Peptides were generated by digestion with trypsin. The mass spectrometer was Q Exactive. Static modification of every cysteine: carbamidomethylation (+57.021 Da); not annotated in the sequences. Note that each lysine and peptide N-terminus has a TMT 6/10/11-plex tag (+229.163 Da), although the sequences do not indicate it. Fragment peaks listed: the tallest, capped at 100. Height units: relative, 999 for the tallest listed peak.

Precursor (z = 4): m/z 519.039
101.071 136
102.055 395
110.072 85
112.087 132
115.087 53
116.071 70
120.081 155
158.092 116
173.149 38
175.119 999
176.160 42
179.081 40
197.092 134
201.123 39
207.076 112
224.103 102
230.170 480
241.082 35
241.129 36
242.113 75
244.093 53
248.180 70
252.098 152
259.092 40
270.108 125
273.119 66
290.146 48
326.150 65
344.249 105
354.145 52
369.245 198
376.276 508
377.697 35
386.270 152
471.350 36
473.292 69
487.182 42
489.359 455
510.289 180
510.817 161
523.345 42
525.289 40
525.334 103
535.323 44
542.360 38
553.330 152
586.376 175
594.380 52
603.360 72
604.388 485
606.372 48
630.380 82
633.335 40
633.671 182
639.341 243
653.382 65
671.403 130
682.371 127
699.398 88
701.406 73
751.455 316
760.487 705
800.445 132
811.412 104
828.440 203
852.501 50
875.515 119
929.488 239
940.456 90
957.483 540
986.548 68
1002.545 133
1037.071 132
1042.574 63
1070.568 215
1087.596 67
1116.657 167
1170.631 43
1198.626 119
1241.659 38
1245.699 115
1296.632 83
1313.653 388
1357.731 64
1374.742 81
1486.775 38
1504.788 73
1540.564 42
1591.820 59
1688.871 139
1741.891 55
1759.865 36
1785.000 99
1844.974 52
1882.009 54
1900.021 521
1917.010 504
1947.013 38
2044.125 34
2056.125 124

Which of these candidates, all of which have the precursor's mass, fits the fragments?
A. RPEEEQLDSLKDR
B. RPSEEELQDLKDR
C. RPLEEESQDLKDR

B fits best. For the b and y ions, the match counts are 6 for A, 14 for B and 9 for C.

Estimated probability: 99%
Fragment annotation: [(101.071, "immonium Q"), (102.055, "immonium E"), (112.087, "immonium R-NH3"), (158.092, "y1-NH3+"), (175.119, "y1+"), (230.170, "whole tag"), (273.119, "y2-NH3+"), (290.146, "y2+"), (386.270, "b1+"), (542.360, "a3+"), (553.330, "b3-NH3+"), (586.376, "int. DLK"), (630.380, "y3-NH3+"), (671.403, "a4+"), (682.371, "b4-NH3+"), (699.398, "b4+"), (701.406, "int. DLKD"), (760.487, "y4+"), (800.445, "a5+"), (811.412, "b5-NH3+"), (828.440, "b5+"), (875.515, "y5+"), (929.488, "a6+"), (940.456, "b6-NH3+"), (957.483, "b6+"), (986.548, "y6-NH3+"), (1037.071, "p++"), (1042.574, "a7+"), (1070.568, "b7+"), (1116.657, "y7+"), (1170.631, "a8+"), (1198.626, "b8+"), (1245.699, "y8+"), (1296.632, "b9-NH3+"), (1313.653, "b9+"), (1374.742, "y9+"), (1882.009, "b12-NH3+")]